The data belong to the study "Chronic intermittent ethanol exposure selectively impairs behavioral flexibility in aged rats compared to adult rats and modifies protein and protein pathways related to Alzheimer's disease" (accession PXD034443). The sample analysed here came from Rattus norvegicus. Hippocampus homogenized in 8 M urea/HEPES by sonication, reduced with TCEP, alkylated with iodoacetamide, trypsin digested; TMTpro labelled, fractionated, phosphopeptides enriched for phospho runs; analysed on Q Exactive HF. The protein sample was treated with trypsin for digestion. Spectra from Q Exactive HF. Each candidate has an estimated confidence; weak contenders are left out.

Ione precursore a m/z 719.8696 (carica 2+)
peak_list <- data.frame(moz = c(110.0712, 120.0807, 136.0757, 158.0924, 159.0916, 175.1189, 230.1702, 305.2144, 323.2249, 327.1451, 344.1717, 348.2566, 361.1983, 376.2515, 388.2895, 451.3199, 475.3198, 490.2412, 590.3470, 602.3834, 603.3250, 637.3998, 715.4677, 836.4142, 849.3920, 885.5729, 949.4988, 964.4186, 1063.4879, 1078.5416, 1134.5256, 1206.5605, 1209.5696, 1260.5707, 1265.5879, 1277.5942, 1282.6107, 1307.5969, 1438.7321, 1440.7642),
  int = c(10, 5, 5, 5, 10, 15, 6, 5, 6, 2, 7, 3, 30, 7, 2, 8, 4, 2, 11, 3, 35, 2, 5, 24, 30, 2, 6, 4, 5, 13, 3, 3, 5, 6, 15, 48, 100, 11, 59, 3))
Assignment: (+304.21)-AVDMDLEWR - 0.99
Elemental formula: C57[13C]7H100N14[15N]2O19S
Precursor mass error: -0.0 ppm
Bonds covered: 7 of 8
From protein: Plexin-A2 (Plxna2, D3ZWP6)
Position in protein: 1548-1556
Protein's organism: Rattus norvegicus
Neutral mass: 1437.725 Da
Order not shown by the fragments: M4-D5
Fragment ions: y1 at 175.1189, y2 at 361.1983, y3 at 490.2412, y4 at 603.3250, y6 at 849.3920, y7 at 964.4186, y8 at 1063.4879, b1 at 376.2515, b2 at 475.3198, b3 at 590.3470, b5 at 836.4142, b6 at 949.4988, b7 at 1078.5416, y1-NH3 at 158.0924, y2-NH3 at 344.1717, a1 at 348.2566, parent at 1438.7321, imm W at 159.0916, cleaved tag at 305.2144